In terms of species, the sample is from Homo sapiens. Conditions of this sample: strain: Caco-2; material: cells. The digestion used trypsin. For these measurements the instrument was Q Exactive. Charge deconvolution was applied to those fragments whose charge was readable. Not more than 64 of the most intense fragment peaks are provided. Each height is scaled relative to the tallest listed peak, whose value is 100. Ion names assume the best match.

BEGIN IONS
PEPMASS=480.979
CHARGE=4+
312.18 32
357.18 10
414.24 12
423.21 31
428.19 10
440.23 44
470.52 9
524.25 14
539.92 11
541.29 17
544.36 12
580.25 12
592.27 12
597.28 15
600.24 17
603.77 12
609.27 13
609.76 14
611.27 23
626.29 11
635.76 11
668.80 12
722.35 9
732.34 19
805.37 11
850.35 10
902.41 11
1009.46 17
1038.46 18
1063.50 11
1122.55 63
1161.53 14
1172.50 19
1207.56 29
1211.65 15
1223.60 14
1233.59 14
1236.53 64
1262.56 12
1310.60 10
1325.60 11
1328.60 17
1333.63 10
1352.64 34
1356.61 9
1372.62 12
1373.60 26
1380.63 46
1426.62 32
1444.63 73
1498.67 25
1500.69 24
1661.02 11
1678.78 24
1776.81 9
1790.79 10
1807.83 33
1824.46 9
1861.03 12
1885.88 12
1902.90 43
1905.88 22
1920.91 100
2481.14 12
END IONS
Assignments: {"312.18": "y2", "440.23": "y3", "541.29": "y4", "1678.78": "y14", "1807.83": "y15", "357.18": "b3", "1380.63": "b12", "423.21": "y3-NH3", "524.25": "y4-NH3", "1790.79": "y15-NH3", "1352.64": "a12", "1920.91": "precursor"}
Sequence: LENVSLSQQLTETQHR and a calcium ion in place of two protons (+37.947 Da), position not fixed by the fragments
Conf.: 0.40